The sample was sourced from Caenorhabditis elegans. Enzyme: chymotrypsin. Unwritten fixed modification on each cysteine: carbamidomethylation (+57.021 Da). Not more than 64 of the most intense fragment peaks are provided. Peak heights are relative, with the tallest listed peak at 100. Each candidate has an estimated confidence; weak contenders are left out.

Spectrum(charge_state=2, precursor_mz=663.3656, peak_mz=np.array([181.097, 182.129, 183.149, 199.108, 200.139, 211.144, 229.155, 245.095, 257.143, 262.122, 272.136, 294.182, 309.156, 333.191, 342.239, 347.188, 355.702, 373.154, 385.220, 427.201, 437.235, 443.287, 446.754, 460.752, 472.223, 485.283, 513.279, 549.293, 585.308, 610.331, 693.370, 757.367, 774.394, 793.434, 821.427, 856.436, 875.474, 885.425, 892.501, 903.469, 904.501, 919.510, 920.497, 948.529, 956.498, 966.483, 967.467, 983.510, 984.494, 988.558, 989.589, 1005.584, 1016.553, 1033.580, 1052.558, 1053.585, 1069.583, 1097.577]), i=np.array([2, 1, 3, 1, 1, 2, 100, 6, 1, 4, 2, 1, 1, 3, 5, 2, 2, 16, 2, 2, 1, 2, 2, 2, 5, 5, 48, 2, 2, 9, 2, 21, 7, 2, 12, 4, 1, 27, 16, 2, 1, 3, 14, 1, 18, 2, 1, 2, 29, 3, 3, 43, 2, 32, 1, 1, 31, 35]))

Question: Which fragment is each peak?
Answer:
m/z 211.144: y2-H2O
m/z 229.155: y2
m/z 245.095: internal PM(+15.99)
m/z 272.136: b2
m/z 342.239: y3
m/z 373.154: internal QPM(+15.99)
m/z 385.220: b3
m/z 472.223: internal PM(+15.99)QV
m/z 485.283: a4
m/z 513.279: b4
m/z 549.293: b9²⁺
m/z 585.308: internal PM(+15.99)QVL
m/z 610.331: b5
m/z 693.370: b6-CH4SO
m/z 757.367: b6
m/z 821.427: b7-CH4SO
m/z 885.425: b7
m/z 920.497: b8-CH4SO
m/z 956.498: a8
m/z 966.483: b8-H2O
m/z 967.467: b8-NH3
m/z 984.494: b8
m/z 1033.580: b9-CH4SO
m/z 1069.583: a9
m/z 1097.577: b9

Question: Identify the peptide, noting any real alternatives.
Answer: RDLQPM(+15.99)QVLPL - 0.99

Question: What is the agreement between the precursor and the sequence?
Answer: Referenced to the computed m/z of 663.3659, the error is -0.5 ppm.

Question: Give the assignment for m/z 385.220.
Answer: The peak at m/z 385.220 is b3: the first 3 residues (RDL), charge 1+.

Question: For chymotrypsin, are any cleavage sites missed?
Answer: Yes: after L3 (1 in all).

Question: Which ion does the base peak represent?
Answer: The peak at m/z 229.155 comes from y2, that is, the last 2 residues (PL), charge 1+.